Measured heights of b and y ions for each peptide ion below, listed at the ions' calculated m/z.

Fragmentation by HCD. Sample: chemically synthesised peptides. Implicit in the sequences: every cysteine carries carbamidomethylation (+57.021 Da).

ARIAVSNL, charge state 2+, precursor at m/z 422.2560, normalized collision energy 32
132.102 51 y1
206.637 2 b4^2+
228.146 13 b2
256.171 2 b5^2+
299.687 7 b6^2+
341.230 11 b3
412.267 100 b4
511.335 98 b5
598.367 39 b6
712.410 70 b7

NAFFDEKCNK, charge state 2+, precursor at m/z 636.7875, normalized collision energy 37
147.113 13 y1
186.087 100 b2
261.156 19 y2
333.156 69 b3
339.666 3 y5^2+
397.179 8 y6^2+
421.186 73 y3
470.713 22 y7^2+
544.247 16 y8^2+
549.281 34 y4
579.766 5 y9^2+
678.324 36 y5
793.351 50 y6
940.419 46 y7
1087.488 18 y8

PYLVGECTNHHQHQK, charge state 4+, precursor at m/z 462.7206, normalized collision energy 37
147.113 21 y1
261.123 100 b2
275.171 10 y2
374.207 61 b3
407.707 9 y6^2+
412.230 23 y3
464.728 3 y7^2+
473.276 7 b4
515.252 16 y8^2+
530.297 8 b5
540.289 8 y4
595.268 14 y9^2+
659.340 4 b6
677.348 17 y5
688.300 14 y11^2+
737.834 3 y12^2+
814.407 7 y6
928.450 3 y7
1029.497 2 y8

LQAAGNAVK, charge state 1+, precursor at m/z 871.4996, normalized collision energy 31
147.113 16 y1
242.150 47 b2
246.181 22 y2
313.187 66 b3
317.218 24 y3
384.224 17 b4
431.261 28 y4
488.283 71 y5
555.289 23 b6
559.320 58 y6
626.326 86 b7
630.357 100 y7
725.394 24 b8

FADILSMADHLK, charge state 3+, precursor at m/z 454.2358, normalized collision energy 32
147.113 11 y1
219.113 33 b2
256.645 1 y4^2+
260.197 12 y2
292.164 4 y5^2+
334.140 80 b3
357.684 5 y6^2+
397.256 41 y3
401.200 5 y7^2+
447.224 14 b4
457.742 7 y8^2+
512.283 23 y4
560.308 4 b5
583.320 62 y5
647.340 3 b6
714.360 41 y6
801.392 100 y7
914.476 47 y8
1027.560 2 y9

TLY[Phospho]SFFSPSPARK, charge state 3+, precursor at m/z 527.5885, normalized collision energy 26
215.139 18 b2
236.156 9 y4^2+
279.672 2 y5^2+
328.198 66 y6^2+
371.714 28 y7^2+
374.251 2 y3
445.248 4 y8^2+
458.169 9 b3
471.304 48 y4
518.782 5 y9^2+
545.201 6 b4
558.336 23 y5
562.298 12 y10^2+
655.389 79 y6
683.813 100 y11^2+
692.269 22 b5
740.355 15 y12^2+
742.421 22 y7
839.338 16 b6
889.489 3 y8
926.370 7 b7

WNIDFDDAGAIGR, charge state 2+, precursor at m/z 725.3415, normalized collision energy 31
175.119 12 y1
232.140 25 y2
301.130 94 b2
345.224 15 y3
414.214 11 b3
416.262 5 y4
473.283 20 y5
529.241 5 b4
544.320 42 y6
659.347 41 y7
676.309 2 b5
774.374 51 y8
921.442 62 y9
1036.469 100 y10
1149.553 64 y11
1263.596 20 y12

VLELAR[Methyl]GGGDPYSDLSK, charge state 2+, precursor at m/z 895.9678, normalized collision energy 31
147.113 10 y1
213.160 6 b2
234.145 26 y2
342.202 2 b3
347.229 13 y3
462.256 6 y4
491.769 2 b10^2+
526.324 2 b5
540.296 4 b11^2+
549.288 12 y5
621.828 2 b12^2+
696.440 6 b6
722.857 9 b14^2+
725.370 7 y14^2+
789.892 5 y15^2+
809.404 59 y7
822.915 2 b16^2+
982.532 100 b10
1095.495 5 y11
1242.648 9 b12
1444.707 25 b14
1557.791 9 b15
1578.776 2 y15

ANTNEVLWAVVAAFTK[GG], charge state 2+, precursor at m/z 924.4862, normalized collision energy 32
186.087 14 b2
261.156 65 y1
287.135 6 b3
362.203 100 y2
401.178 3 b4
509.272 50 y3
530.221 22 b5
580.309 27 y4
629.289 10 b6
651.346 30 y5
742.373 8 b7
750.414 25 y6
849.483 13 y7
920.520 16 y8
928.452 6 b8
999.489 8 b9
1098.558 7 b10
1106.599 20 y9
1197.626 3 b11
1219.683 11 y10
1318.752 4 y11

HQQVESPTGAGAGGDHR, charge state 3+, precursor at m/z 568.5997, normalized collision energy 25
156.593 3 y2^2+
175.119 5 y1
242.617 2 y4^2+
266.125 16 b2
271.128 12 y5^2+
306.646 18 y6^2+
311.651 2 b5^2+
312.178 35 y2
335.157 39 y7^2+
355.167 7 b6^2+
370.675 15 y8^2+
394.183 7 b3
399.186 32 y9^2+
403.693 5 b7^2+
427.205 3 y3
454.217 12 b8^2+
482.728 17 b9^2+
484.226 15 y4
493.252 18 b4
498.236 48 y11^2+
518.246 32 b10^2+
541.248 86 y5
541.752 21 y12^2+
546.757 42 b11^2+
582.276 12 b12^2+
606.274 6 y13^2+
610.786 4 b13^2+
612.285 32 y6
622.294 41 b5
655.808 8 y14^2+
669.306 100 y7
709.326 65 b6
719.837 18 y15^2+
740.343 18 y8
765.340 4 b16^2+
783.866 9 y16^2+
797.365 39 y9
898.413 13 y10
907.427 19 b8
964.448 22 b9
995.465 6 y11
1035.485 14 b10
1082.497 2 y12
1092.507 8 b11
1163.544 4 b12
1392.614 1 b15

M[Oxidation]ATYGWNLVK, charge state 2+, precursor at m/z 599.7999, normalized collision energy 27
147.113 22 y1
219.080 87 b2
246.181 12 y2
320.127 25 b3
359.265 7 y3
440.240 3 y7^2+
473.308 11 y4
490.764 3 y8^2+
526.282 2 y9^2+
540.212 2 b5
659.388 12 y5
716.409 63 y6
840.334 3 b7
879.472 82 y7
953.419 5 b8
980.520 100 y8
1051.557 22 y9

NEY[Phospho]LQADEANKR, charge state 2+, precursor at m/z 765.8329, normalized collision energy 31
175.119 21 y1
244.093 57 b2
303.214 7 y2
417.257 12 y3
466.233 6 y8^2+
487.122 94 b3
488.294 24 y4
522.775 7 y9^2+
600.207 32 b4
617.337 45 y5
644.290 38 y10^2+
708.811 16 y11^2+
728.265 12 b5
732.363 55 y6
799.302 8 b6
803.401 100 y7
931.459 78 y8
1043.372 2 b8
1044.543 60 y9
1114.409 1 b9
1287.573 25 y10

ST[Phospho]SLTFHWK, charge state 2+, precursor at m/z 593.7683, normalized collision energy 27
147.113 33 y1
269.053 12 b2
333.192 64 y2
356.085 9 b3
416.229 9 y6^2+
459.745 34 y7^2+
470.251 27 y3
617.319 43 y4
718.367 100 y5
831.451 48 y6
918.483 69 y7

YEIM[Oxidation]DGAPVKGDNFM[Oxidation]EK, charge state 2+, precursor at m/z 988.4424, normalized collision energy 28
147.113 3 y1
276.155 5 y2
293.113 31 b2
406.197 14 b3
423.191 10 y3
553.233 6 b4
570.259 3 y4
590.787 6 y10^2+
654.816 6 y12^2+
668.260 25 b5
684.302 26 y5
785.847 24 y14^2+
796.318 32 b7
842.389 54 y15^2+
856.351 35 y7
906.911 12 y16^2+
984.445 22 y8
992.439 12 b9
1180.567 100 y10
1251.604 6 y11
1292.583 18 b12
1308.625 38 y12
1423.652 11 y13